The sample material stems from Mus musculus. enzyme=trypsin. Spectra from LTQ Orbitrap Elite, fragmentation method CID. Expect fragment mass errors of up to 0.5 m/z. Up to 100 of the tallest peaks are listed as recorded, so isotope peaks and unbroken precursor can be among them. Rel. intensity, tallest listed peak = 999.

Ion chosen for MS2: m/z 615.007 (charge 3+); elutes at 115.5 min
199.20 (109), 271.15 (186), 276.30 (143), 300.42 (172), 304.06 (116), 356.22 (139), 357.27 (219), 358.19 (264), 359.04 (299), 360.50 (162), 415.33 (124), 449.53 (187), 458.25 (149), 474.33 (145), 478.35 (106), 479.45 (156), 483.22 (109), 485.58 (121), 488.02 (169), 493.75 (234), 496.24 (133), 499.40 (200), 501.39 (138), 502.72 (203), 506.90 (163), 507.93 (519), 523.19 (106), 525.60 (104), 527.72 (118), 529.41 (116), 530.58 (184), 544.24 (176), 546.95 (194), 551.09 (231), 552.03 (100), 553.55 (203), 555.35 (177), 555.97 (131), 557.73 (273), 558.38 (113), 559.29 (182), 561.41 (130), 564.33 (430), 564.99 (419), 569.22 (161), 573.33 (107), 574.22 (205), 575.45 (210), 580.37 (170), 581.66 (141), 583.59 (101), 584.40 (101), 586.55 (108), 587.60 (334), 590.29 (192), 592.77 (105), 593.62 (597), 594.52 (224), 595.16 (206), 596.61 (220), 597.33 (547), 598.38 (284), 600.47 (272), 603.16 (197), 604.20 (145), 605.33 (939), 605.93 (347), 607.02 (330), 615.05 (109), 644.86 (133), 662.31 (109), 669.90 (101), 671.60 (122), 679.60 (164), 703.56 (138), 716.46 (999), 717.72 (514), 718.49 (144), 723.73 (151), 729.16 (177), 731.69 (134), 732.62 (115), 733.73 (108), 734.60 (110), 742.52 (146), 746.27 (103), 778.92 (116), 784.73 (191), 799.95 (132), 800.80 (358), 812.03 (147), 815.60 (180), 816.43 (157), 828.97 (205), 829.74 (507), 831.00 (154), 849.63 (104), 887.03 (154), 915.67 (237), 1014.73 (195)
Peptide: ADTAEKALDVIVDLLEK, 0.99
Mods: none | Molecular formula: C81H139N19O29 | Calculated monoisotopic mass: 1841.9986 Da | Explained intensity: 18% | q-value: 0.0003 | Source protein: Secernin-3 (Scrn3, Q3TMH2)
Interpreted peaks: 716.46 [y6], 507.93 [b10 2+], 829.74 [y7], 564.33 [b11 2+], 800.80 [b8], 915.67 [b9], 1014.73 [b10], 784.73 [b15 2+], 276.30 [y2], 671.60 [b13 2+], 778.92 [y14 2+]